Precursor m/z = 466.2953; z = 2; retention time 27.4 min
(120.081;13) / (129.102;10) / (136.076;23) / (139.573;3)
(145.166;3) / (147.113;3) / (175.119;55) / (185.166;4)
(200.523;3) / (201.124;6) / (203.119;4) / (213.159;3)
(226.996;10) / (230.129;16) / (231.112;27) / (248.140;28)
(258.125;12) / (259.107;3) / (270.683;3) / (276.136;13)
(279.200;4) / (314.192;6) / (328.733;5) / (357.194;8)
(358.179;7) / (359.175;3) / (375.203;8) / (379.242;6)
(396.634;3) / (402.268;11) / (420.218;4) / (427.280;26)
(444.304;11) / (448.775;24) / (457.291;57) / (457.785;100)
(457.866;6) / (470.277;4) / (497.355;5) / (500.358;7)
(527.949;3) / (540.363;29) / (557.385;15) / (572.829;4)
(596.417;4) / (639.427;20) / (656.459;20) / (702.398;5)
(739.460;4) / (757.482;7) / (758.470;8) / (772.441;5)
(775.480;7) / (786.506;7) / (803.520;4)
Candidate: QFVIIRR, probability 0.95
Modifications: none | Molecular formula: C43H74N14O9 | Calculated mass: 930.5763 Da | Precursor error: -0.3 ppm | Share of listed intensity explained: 72% | Cleavages seen: 5 of 6 | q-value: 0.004 | Observed mass: 930.576 Da | Order not fixed by the main ion series: I5-R6
Annotated peaks: parent-NH3++ = 457.785, parent-H2O++ = 457.291, y1+ = 175.119, y4-NH3+ = 540.363, a2+ = 248.140, y3-NH3+ = 427.280, y5-NH3+ = 639.427, y5+ = 656.459, y4+ = 557.385, imm(F) = 120.081, b2+ = 276.136, b2-H2O+ = 258.125, y3+ = 444.304, y6++ = 402.268, b3-H2O+ = 357.194, b3+ = 375.203, b6+ = 757.482, b3-NH3+ = 358.179, y6-NH3+ = 786.506, y2-NH3+ = 314.192, b6++ = 379.242, y5++ = 328.733, y6+ = 803.520, internal VI-CO = 185.166, y4++ = 279.200, b4-H2O+ = 470.277, b6-H2O+ = 739.460, internal VI = 213.159, y4-NH3++ = 270.683, b2-NH3+ = 259.107

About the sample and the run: The analysed material came from Homo sapiens. Digestion protease: trypsin. Mass spectrometer Orbitrap Exploris 480, fragmentation HCD.